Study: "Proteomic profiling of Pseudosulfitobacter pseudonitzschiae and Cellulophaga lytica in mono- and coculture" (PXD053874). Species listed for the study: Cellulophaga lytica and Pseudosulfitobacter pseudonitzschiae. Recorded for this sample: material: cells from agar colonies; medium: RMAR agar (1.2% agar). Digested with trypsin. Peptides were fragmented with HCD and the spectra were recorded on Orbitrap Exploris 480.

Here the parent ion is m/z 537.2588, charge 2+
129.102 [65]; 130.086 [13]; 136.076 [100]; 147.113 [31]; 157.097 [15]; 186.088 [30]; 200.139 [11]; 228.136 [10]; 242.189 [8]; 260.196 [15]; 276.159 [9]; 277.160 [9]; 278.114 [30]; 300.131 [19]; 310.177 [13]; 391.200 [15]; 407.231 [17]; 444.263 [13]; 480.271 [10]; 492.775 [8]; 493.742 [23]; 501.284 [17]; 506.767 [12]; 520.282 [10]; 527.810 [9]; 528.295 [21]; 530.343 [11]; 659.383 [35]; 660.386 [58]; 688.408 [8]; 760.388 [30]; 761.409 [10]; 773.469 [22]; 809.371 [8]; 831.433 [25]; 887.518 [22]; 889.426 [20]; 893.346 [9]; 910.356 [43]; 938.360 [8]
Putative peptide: SPESSDNPIK 99%
Modified residues: none
Calculated mass: 1072.5037 Da
Precursor error: -0.6 ppm
Explained intensity: 25%
Bond coverage: 5 of 9
Protein's organism: Cellulophaga lytica
Observed mass: 1072.503 Da
Order not shown by the fragments: S4-P8
Peaks accounted for:
129.102 [65] [y1-H2O]; 130.086 [13] [y1-NH3]; 136.076 [100] [none]; 147.113 [31] [y1]; 157.097 [15] [a2]; 186.088 [30] [none]; 200.139 [11] [none]; 228.136 [10] [none]; 242.189 [8] [none]; 260.196 [15] [y2]; 276.159 [9] [none]; 277.160 [9] [none]; 278.114 [30] [none]; 300.131 [19] [none]; 310.177 [13] [none]; 391.200 [15] [none]; 407.231 [17] [none]; 444.263 [13] [none]; 480.271 [10] [none]; 492.775 [8] [none]; 493.742 [23] [y9++]; 501.284 [17] [none]; 506.767 [12] [none]; 520.282 [10] [none]; 527.810 [9] [none]; 528.295 [21] [none]; 530.343 [11] [none]; 659.383 [35] [none]; 660.386 [58] [none]; 688.408 [8] [none]; 760.388 [30] [y7]; 761.409 [10] [none]; 773.469 [22] [none]; 809.371 [8] [none]; 831.433 [25] [none]; 887.518 [22] [none]; 889.426 [20] [y8]; 893.346 [9] [none]; 910.356 [43] [none]; 938.360 [8] [none]